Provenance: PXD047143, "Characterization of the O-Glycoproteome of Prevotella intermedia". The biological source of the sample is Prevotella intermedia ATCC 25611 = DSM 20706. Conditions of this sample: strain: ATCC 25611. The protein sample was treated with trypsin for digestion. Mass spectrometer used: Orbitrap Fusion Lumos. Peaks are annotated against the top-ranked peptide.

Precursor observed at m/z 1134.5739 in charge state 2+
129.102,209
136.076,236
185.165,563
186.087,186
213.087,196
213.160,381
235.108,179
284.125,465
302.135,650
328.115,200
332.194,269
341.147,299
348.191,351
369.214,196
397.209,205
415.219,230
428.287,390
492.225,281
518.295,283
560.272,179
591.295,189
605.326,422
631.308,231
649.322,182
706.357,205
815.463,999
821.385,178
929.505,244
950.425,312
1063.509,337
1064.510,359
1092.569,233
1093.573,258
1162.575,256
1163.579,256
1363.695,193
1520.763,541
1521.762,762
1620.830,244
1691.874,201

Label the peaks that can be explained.
y3 = 332.194 | y6 = 706.357 | y7 = 821.385 | y8 = 950.425 | y9 = 1063.509 | y10 = 1162.575 | y14 = 1520.763 | b3 = 302.135 | b4 = 415.219 | b6 = 649.322 | y1-H2O = 129.102 | b2-H2O = 213.087 | b3-H2O = 284.125 | b4-H2O = 397.209 | b5-H2O = 560.272 | b6-H2O = 631.308 | internal AIY = 348.191 | immonium Y = 136.076 | y9 isotope = 1064.510 | y10 isotope = 1163.579 | y14 isotope = 1521.762

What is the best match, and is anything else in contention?
ETAIYAVGTSLVIEDC(cam)TINAK - near certain, 99%

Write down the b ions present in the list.
b3, b4 and b6.

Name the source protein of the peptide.
Peptidase (PIOMA14_II_0128, A0A0T7ANN5), residues 330 to 350 (not unique: other genes encoding it, 3).

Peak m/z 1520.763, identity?
It is y14 at m/z 1520.763: the last 14 residues (GTSLVIEDCTINAK), charge 1+.